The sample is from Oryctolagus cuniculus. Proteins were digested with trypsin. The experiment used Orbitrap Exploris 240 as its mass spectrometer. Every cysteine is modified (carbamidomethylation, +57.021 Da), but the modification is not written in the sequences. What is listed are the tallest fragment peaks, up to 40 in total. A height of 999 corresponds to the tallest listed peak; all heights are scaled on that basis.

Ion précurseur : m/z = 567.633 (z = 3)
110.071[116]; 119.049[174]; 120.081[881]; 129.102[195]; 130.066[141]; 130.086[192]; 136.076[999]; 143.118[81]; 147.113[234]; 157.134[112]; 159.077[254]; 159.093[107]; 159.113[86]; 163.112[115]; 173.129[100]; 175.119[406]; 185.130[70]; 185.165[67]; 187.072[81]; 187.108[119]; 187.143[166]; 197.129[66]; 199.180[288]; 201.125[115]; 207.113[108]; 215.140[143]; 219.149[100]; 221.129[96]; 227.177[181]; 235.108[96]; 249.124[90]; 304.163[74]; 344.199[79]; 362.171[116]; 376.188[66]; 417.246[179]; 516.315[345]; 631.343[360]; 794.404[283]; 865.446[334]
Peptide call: ITFVDFIAYDVIER
Probability: 99%
Mods: none
Chemical formula: C81H121N17O23
Monoisotopic mass: 1699.8821 Da
Intensity explained: 65%
Bonds covered: 8 of 13
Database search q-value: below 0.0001
Order not fixed by the main ion series: I1-T2, F3-I7
Interpreted peaks:
mz,ion
175.119,y1
304.163,y2
417.246,y3
516.315,y4
631.343,y5
794.404,y6
865.446,y7
215.140,b2
197.129,b2-H2O
344.199,b3-H2O
187.143,a2
157.134,int IA-CO
185.130,int IA
207.113,int AY-CO
221.129,int TF-CO
235.108,int AY
249.124,int TF
362.171,int FVD
376.188,int DFI
120.081,Imm-F
136.076,Imm-Y